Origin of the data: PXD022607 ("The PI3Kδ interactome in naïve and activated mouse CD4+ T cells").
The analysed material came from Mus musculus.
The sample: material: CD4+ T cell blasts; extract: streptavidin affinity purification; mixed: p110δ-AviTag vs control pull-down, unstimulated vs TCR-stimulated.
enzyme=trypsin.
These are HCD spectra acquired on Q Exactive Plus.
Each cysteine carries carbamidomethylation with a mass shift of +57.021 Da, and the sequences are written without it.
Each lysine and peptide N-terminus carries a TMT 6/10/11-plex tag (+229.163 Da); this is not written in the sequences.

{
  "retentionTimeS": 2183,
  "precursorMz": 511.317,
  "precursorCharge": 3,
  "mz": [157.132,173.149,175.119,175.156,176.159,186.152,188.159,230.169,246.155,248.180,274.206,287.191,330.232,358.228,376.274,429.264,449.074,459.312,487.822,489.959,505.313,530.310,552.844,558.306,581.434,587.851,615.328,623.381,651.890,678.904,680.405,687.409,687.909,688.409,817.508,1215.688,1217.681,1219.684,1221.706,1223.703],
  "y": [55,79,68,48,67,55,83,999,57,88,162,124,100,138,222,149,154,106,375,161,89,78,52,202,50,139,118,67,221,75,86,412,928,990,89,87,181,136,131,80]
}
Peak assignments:
y(1) +K 376.274
y(4)++ +PSK 459.312
y(5)++ +G 487.822
y(8)++ +AAE 623.381
b(1) +G 287.191
b(2) +A 358.228
b(3) +A 429.264
b(4) +E 558.306
b(5) +G 615.328
a(2) 330.232
a(4) 530.310
p-H2O+++ 505.313
intact tag 230.169
Best candidate: GAAEGPSKK 99%
PTMs: only the fixed ones | Molecular formula: C59[13C]12H121N14[15N]3O19 | Calculated monoisotopic mass: 1530.9338 Da | Matched intensity: 37% | Backbone bonds with an ion: 6 of 8 | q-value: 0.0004 | Measured neutral mass: 1530.929 Da